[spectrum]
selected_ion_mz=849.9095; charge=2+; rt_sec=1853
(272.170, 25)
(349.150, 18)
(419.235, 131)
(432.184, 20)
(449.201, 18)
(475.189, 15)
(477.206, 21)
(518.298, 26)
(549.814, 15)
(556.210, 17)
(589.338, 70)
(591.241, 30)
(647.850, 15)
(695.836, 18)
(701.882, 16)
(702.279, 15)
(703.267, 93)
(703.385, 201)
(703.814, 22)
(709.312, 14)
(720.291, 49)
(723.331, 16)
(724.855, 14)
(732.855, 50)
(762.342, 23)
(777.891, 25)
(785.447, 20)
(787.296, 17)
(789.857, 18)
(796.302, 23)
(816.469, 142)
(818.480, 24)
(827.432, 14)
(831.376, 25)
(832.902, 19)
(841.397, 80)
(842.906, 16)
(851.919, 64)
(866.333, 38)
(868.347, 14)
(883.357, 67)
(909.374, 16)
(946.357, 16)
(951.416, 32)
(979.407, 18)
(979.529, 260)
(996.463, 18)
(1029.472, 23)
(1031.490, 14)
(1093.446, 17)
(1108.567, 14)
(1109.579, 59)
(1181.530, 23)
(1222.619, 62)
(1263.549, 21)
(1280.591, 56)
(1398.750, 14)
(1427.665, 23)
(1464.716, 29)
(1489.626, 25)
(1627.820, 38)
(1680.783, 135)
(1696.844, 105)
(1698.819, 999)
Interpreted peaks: 272.170 = y2+ +PR; 419.235 = y3+ +F; 518.298 = y4+ +V; 589.338 = y5+ +A; 703.385 = y6+ +N; 816.469 = y7+ +I; 979.529 = y8+ +Y; 1108.567 = y9+ +E; 1222.619 = y10+ +N; 1464.716 = y13+ +GGQ; 732.855 = y13++; 349.150 = b4+; 477.206 = b5+ +Q; 591.241 = b6+ +N; 720.291 = b7+ +E; 883.357 = b8+ +Y; 1181.530 = b11+ +INA; 1280.591 = b12+ +V; 1427.665 = b13+ +F; 695.836 = y12-NH3++; 702.279 = b7-H2O+; 703.267 = b7-NH3+; 866.333 = b8-NH3+; 979.407 = b9-NH3+; 1093.446 = b10-NH3+; 1263.549 = b12-NH3+; 841.397 = parent-NH3++; 1698.819 = parent+
Peptide: AYGGQNEYINAVFPR, confident
Mods: none
Formula: C77H111N21O23
Monoisotopic mass: 1697.8162 Da
Error: -6.9 ppm
Intensity explained: 73%
Bond coverage: 11 of 14
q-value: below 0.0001
Measured neutral mass: 1697.804 Da

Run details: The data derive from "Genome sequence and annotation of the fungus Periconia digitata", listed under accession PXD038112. Organism of origin: Periconia digitata. Sample conditions: strain: Y3 (CNCM I-4278); material: mycelium. The digestion used trypsin. The instrument in this experiment was timsTOF Pro.